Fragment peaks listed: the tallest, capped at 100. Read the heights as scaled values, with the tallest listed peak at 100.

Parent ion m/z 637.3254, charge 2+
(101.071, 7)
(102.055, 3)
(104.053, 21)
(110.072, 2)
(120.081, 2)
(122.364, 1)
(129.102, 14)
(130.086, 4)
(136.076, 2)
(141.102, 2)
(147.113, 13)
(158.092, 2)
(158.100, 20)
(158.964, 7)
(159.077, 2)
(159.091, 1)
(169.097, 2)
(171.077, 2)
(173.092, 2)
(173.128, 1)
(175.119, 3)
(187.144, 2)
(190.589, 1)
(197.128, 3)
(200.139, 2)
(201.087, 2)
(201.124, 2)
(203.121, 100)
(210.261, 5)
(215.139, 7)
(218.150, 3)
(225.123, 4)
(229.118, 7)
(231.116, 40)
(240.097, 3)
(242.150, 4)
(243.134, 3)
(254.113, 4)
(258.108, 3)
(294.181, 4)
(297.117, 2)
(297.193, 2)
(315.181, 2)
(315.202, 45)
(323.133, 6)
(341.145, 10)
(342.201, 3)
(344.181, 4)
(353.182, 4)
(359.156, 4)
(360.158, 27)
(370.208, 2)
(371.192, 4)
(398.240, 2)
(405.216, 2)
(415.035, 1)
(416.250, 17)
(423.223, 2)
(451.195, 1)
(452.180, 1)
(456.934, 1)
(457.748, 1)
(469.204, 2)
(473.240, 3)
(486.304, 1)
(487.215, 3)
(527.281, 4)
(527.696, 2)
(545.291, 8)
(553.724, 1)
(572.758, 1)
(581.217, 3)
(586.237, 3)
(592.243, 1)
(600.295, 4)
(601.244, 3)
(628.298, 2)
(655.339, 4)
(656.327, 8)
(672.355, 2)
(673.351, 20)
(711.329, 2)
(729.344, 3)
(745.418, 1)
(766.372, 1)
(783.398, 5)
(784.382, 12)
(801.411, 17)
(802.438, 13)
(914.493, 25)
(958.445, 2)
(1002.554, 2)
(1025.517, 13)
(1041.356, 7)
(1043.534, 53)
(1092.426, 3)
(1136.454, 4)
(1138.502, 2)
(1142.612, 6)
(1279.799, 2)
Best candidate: MVELQQETPAK, secure
Modifications: none
Molecular formula: C54H92N14O19S
Error: -1.7 ppm
Measured neutral mass: 1272.636 Da
Order taken from the database: none
Peak annotations: immonium Q (101.07), immonium E (102.06), immonium M (104.05), y1-H2O (129.10), y1-NH3 (130.09), internal-PA-CO (141.10), y1 (147.11), internal-PA (169.10), y2-H2O (200.14), y2-NH3 (201.12), a2 (203.12), internal-EL-CO (215.14), y2 (218.15), internal-EL-H2O (225.12), internal-VE (229.12), b2 (231.12), internal-QE-H2O (240.10), internal-LQ (242.15), internal-EL (243.13), internal-QE (258.11), y3-H2O (297.19), y3 (315.20), internal-QET-H2O (341.15), internal-VEL (342.20), internal-ELQ-H2O (353.18), internal-QET (359.16), b3 (360.16), internal-LQQ (370.21), internal-ELQ (371.19), y4-H2O (398.24), y4 (416.25), y8^2 (457.75), b4 (473.24), internal-QQET (487.22), y5-H2O (527.28), y5 (545.29), y6-H2O (655.34), y6-NH3 (656.33), y6 (673.35), y7-H2O (783.40), y7-NH3 (784.38), y7 (801.41), y8 (914.49), y9-H2O (1025.52), y9 (1043.53), y10 (1142.61)

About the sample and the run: The sample was obtained from Nitrososphaera viennensis EN76. The sample: strain: EN76; material: membrane fraction; medium: freshwater medium with ammonium chloride and pyruvate; setting: continuous bioreactor culture; extract: n-dodecyl-beta-D-maltoside solubilised membrane proteins, gel bands. Proteins were proteolysed with trypsin. The instrument used was Q Exactive HF. Charge deconvolution was applied to those fragments whose charge was readable.